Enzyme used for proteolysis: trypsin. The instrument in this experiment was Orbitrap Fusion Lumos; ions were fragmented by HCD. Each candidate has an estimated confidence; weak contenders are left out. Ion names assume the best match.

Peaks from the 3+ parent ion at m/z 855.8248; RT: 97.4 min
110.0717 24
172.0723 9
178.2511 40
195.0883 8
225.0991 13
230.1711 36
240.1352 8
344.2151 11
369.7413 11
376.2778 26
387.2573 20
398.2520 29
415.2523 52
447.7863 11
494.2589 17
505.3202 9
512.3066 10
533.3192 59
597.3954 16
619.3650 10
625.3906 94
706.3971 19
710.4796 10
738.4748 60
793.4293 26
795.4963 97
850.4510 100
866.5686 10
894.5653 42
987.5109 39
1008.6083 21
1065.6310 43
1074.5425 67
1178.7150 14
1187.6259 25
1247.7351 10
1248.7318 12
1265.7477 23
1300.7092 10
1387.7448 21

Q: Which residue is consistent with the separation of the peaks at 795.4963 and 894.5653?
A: The gap equals 99.0690 and corresponds to valine (V), which has a residue mass of 99.0684.

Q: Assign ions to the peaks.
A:
imm. H	110.0717
int(NG)	172.0723
int(HG)	195.0883
int(SH)	225.0991
cleaved tag	230.1711
b2	344.2151
y1	376.2778
a3	387.2573
b3	415.2523
y7++	494.2589
y2	505.3202
b4	512.3066
a5	597.3954
y3	619.3650
b5	625.3906
y4	706.3971
a6	710.4796
b6	738.4748
y5	793.4293
b7	795.4963
y6	850.4510
a8	866.5686
b8	894.5653
y7	987.5109
b9	1008.6083
b10	1065.6310
y8	1074.5425
b11	1178.7150
y9	1187.6259
b12-H2O	1247.7351
b12-NH3	1248.7318
b12	1265.7477
y10	1300.7092
y11	1387.7448

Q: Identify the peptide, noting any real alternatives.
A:
* [+229.1629]-GGAPLLGVNGISIISHGSSNEK[+229.1629] (high, 99%)

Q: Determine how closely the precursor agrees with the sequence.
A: The calculated m/z comes out at 855.8182, for an error of +7.7 ppm.

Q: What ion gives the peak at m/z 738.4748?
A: That's b6 at m/z 738.4748, in other words the first 6 residues (GGAPLL), charge 1+.

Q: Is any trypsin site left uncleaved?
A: Zero missed sites.

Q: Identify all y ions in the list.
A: y1, y2, y3, y4, y5, y6, y7, y8, y9, y10 and y11.